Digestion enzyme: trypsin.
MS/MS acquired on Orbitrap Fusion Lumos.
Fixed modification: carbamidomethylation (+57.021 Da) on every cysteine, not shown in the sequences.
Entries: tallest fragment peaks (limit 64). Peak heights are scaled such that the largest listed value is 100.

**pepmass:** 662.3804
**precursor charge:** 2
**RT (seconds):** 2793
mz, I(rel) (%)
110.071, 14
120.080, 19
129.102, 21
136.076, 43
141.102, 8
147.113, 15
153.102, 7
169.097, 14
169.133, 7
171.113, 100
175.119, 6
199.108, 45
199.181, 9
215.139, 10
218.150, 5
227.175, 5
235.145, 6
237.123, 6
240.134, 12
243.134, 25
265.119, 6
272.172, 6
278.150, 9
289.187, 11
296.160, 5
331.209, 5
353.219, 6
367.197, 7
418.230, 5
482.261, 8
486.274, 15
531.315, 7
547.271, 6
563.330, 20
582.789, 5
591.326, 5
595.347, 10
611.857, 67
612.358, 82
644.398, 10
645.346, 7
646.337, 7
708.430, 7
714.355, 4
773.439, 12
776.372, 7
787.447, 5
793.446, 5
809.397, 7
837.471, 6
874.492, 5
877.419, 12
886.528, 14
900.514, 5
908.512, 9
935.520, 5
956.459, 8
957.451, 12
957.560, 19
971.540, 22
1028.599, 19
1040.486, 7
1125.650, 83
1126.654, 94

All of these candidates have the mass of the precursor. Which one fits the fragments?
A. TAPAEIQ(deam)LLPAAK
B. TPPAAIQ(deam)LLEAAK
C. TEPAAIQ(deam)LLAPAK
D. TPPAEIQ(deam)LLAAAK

TPPAAIQ(deam)LLEAAK, labeled B.

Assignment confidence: 99%
Interpreted peaks:
129.102	y1-H2O
141.102	PA-CO internal
147.113	y1
169.097	PA internal
171.113	a2
199.108	b2
199.181	LL-CO internal
215.139	IQ(deam)-CO internal
218.150	y2
227.175	LL internal
240.134	PAA internal
243.134	IQ(deam) internal
278.150	b3-H2O
289.187	y3
296.160	b3
353.219	PAAI internal
367.197	b4
418.230	y4
482.261	PAAIQ(deam) internal
531.315	y5
563.330	y11(2+)
595.347	PAAIQ(deam)L internal
611.857	y12(2+)
612.358	y12(2+) isotope
644.398	y6
773.439	y7
793.446	b8
886.528	y8
957.560	y9
1028.599	y10
1125.650	y11
1126.654	y11 isotope